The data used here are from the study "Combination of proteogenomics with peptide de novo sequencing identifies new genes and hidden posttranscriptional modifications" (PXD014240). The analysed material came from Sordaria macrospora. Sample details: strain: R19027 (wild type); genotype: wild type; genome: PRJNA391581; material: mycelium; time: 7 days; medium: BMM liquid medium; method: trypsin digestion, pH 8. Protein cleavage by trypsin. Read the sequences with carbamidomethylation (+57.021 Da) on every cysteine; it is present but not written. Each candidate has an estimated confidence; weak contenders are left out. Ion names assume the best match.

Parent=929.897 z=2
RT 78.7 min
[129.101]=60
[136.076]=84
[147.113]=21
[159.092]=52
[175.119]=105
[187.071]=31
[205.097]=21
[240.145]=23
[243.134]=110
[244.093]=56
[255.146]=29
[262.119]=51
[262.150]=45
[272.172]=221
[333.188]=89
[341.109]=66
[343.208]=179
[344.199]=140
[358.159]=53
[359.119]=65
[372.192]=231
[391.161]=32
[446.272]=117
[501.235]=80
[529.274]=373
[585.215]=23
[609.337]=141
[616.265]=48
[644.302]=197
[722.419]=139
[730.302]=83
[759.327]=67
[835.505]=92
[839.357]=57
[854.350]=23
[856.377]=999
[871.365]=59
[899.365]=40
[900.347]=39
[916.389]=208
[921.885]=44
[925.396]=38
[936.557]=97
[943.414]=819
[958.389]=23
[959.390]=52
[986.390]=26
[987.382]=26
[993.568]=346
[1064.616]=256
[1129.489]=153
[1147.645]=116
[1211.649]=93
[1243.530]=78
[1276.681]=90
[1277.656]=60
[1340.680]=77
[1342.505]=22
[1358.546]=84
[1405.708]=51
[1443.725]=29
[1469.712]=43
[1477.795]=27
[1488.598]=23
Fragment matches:
y1	175.12
y2	272.17
y3	343.21
y5	529.27
y6	644.30
y7	759.33
y8	856.38
y9	943.41
y10	1129.49
y11	1243.53
y12	1358.55
b3	372.19
b4	501.24
b5	616.27
b6	730.30
b7	916.39
y2-NH3	255.15
y8-NH3	839.36
y9-H2O	925.40
b7-NH3	899.37
b8-NH3	986.39
a3	344.20
int(GE)	187.07
int(IE)	243.13
int(EDN-H2O)	341.11
int(IED)	358.16
int(EDN)	359.12
int(PDDGEA)	585.22
imm(W)	159.09
Peptide call: (-17.03)-QFIEDNWSPDDGEAPR, probability 99%
Formula: C81H111N21O30; Intensity explained: 64%; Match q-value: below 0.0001; From protein: Importin N-terminal domain-containing protein (SMACR_04697, A0A8S8ZN91); Position in protein: 66-81; Neutral mass: 1857.779 Da; Order not fixed by the main ion series: Q1-I3, G12-E13
Apparently also in the isolation window: FGGEEEM(+15.99)AGTILYLASR [z=2] - b2 205.10, b3 262.12, y2 262.15, y3 333.19, b4 391.16, y4 446.27, y5 609.34, y6 722.42, y7 835.51, y8 936.56, y9 993.57, y10 1064.62, y11 1211.65, y12 1340.68